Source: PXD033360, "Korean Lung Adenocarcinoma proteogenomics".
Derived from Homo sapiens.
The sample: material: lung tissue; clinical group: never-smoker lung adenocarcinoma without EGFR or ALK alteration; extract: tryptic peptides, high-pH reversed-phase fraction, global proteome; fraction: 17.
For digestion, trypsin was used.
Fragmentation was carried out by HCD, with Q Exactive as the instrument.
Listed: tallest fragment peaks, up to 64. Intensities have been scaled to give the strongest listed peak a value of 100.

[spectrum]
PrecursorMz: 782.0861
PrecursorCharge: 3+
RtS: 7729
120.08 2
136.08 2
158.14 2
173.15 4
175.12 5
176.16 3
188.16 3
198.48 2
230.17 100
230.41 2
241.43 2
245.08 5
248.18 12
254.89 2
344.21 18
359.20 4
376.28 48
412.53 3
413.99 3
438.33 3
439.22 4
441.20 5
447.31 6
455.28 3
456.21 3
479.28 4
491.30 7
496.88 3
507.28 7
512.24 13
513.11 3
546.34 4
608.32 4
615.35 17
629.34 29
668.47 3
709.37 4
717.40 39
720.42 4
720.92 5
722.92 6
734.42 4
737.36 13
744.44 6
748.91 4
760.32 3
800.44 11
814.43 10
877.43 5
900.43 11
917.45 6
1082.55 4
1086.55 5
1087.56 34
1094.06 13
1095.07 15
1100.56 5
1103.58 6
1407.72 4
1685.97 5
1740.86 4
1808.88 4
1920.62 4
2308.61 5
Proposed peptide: [+229.1629]-NYTEYK[+229.1629]PLC[+57.0215]PEDK[+229.1629] (0.99)
Formula: C97[13C]12H169N20[15N]3O31S
Calculated monoisotopic mass: 2343.2389 Da
Precursor error: -1.0 ppm
Cleavages seen: 10 of 12
From protein: FHF complex subunit HOOK interacting protein 2A (FHIP2A, Q5W0V3)
Position in protein: 499-511
Measured neutral mass: 2343.236 Da
Residues the ladder does not order: P7-L8, P10-E11
Identified fragments: 230.17 is cleaved tag, 376.28 is y1+, 717.40 is y4+, 1087.56 is y7+, 629.34 is b6++, 344.21 is b1+, 737.36 is b4+, 900.43 is b5+, 814.43 is b9++, 507.28 is b2+, 491.30 is y2+, 722.92 is y8++, 245.08 is ED internal, 877.43 is y5+, 608.32 is b3+, 479.28 is a2+, 439.22 is y5++, 709.37 is a4+, 734.42 is b8++, 359.20 is y4++, 136.08 is immonium Y